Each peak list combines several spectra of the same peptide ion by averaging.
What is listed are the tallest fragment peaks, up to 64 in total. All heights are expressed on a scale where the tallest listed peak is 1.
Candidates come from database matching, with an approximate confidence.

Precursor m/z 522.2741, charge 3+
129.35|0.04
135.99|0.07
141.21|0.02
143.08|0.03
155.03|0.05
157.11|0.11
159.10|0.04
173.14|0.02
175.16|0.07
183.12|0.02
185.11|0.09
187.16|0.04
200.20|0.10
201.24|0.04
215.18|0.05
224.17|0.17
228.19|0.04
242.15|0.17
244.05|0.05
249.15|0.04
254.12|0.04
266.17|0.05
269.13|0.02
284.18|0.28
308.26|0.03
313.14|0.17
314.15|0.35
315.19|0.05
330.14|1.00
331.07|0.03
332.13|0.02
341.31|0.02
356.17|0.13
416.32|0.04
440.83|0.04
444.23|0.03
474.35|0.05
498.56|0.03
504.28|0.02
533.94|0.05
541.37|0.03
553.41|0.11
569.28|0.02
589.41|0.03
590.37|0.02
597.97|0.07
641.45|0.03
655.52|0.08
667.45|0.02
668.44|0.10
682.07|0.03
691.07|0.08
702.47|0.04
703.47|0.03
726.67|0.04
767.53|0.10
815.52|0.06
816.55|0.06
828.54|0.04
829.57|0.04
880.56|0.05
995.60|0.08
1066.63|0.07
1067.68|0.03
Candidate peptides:
- IAADGAADLVDHAVAR (firm)
Mods: none
Molecular formula: C66H109N21O23
Bond coverage: 12 of 15
Residues the ladder does not order: I1-A2, G5-A6, V14-A15
Fragment annotation:
a2 or y1-H2O	157.11
y3^2	173.14
y1	175.16
b2	185.11
y10^3	356.17
y4	416.32
y10^2	533.94
y5	553.41
y12^2	597.97
y13^2	655.52
y6	668.44
y14^2	691.07
y7	767.53
y8	880.56
y9	995.60
y10	1066.63
y10 iso1	1067.68

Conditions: Species sampled: Zea mays. Fragmentation by HCD. MS2 resolution: low (0.5 m/z tolerance).